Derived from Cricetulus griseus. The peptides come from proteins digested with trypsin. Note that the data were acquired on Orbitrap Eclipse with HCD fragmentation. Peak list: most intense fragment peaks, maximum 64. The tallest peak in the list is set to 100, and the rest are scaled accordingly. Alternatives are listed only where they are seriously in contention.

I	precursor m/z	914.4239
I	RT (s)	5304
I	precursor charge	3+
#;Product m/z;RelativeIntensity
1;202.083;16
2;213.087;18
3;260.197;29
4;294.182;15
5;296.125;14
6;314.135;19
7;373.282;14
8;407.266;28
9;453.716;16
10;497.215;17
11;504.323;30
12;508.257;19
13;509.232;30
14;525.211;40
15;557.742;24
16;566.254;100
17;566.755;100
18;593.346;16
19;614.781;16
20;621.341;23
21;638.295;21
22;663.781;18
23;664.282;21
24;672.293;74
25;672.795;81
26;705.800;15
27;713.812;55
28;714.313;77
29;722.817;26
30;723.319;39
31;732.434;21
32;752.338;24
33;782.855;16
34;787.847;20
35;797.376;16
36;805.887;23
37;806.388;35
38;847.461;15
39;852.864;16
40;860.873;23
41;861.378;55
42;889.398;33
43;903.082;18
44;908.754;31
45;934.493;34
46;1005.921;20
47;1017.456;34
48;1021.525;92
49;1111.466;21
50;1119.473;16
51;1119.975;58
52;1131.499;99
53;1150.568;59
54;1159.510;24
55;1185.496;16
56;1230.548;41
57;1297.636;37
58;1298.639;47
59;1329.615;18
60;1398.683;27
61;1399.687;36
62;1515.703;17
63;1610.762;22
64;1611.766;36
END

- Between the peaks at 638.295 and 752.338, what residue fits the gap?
  The interval measures 114.043 and matches asparagine (N), residue mass 114.043.

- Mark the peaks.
  260.20 [y2+ +IK], 373.28 [y3+ +L], 504.32 [y4+ +M], 732.43 [y6+ +LD], 847.46 [y7+ +D], 934.49 [y8+ +S], 1021.53 [y9+ +S], 1150.57 [y10+ +E], 1297.64 [y11+ +F], 1398.68 [y12+ +T], 1610.76 [y14+ +PD], 805.89 [y14++], 525.21 [b4+], 638.30 [b5+ +L], 752.34 [b6+ +N], 889.40 [b7+ +H], 1017.46 [b8+ +Q], 509.23 [b8++], 1131.50 [b9+ +N], 566.25 [b9++], 614.78 [b10++ +P], 672.29 [b11++ +D], 722.82 [b12++ +T], 860.87 [b14++ +FE], 1119.47 [b19++], 797.38 [y14-NH3++], 557.74 [b9-NH3++], 663.78 [b11-NH3++], 713.81 [b12-H2O++], 497.22 [a4+], 908.75 [p-NH3+++], 213.09 [int(PD)], 296.13 [int(PDT-H2O)], 314.14 [int(PDT)], 566.76 [b9++ isotope], 664.28 [b11-NH3++ isotope], 672.80 [b11++ isotope], 714.31 [b12-H2O++ isotope], 723.32 [b12++ isotope], 806.39 [y14++ isotope], 1298.64 [y11+ isotope], 1399.69 [y12+ isotope], 1611.77 [y14+ isotope]

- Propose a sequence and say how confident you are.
  (-17.03)-QFEHLNHQNPDTFESSDLDMLIK
ID confidence: 0.99

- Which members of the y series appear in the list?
  y2, y3, y4, y6, y7, y8, y9, y10, y11, y12 and y14.

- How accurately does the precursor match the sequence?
  Compared with the calculated m/z (914.4219), the error amounts to +2.2 ppm.